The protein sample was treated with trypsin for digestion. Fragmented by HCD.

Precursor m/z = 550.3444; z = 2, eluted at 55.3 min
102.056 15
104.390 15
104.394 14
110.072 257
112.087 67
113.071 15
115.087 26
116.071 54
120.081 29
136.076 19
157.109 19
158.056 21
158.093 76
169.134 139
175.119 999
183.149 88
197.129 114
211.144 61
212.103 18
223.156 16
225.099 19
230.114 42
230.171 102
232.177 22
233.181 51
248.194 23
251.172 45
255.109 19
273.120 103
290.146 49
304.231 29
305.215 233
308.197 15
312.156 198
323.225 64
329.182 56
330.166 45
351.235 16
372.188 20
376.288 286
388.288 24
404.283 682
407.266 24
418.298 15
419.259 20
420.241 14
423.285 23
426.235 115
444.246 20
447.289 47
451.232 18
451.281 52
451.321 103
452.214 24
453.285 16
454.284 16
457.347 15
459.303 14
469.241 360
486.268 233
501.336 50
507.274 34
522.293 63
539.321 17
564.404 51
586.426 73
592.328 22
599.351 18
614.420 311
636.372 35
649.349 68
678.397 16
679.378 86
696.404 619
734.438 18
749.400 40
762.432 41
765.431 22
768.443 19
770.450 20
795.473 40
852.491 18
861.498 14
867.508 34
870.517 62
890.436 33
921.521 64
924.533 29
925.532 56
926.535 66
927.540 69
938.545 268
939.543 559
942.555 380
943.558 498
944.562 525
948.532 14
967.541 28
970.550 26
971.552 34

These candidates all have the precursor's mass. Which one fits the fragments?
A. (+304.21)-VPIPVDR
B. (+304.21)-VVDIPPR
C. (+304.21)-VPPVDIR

A, sequence (+304.21)-VPIPVDR. Matched b and y ions stand at 8 for A, 3 for B and 5 for C.

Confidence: 98%
Identified fragments: {"175.119": "y1", "404.283": "b1", "696.404": "y6", "469.241": "y4-NH3", "614.420": "b3", "376.288": "a1", "305.215": "tag ion", "486.268": "y4", "312.156": "int PVD", "169.134": "int PV-CO", "197.129": "int PV", "273.120": "y2-NH3", "183.149": "int PI-CO", "679.378": "y6-NH3", "158.093": "y1-NH3", "586.426": "a3", "112.087": "immonium R-NH3", "522.293": "int PIPVD", "211.144": "int PI", "501.336": "b2", "290.146": "y2", "407.266": "int PIPV", "372.188": "y3-NH3", "157.109": "y1-H2O", "599.351": "y5", "678.397": "y6-H2O", "308.197": "int PIP"}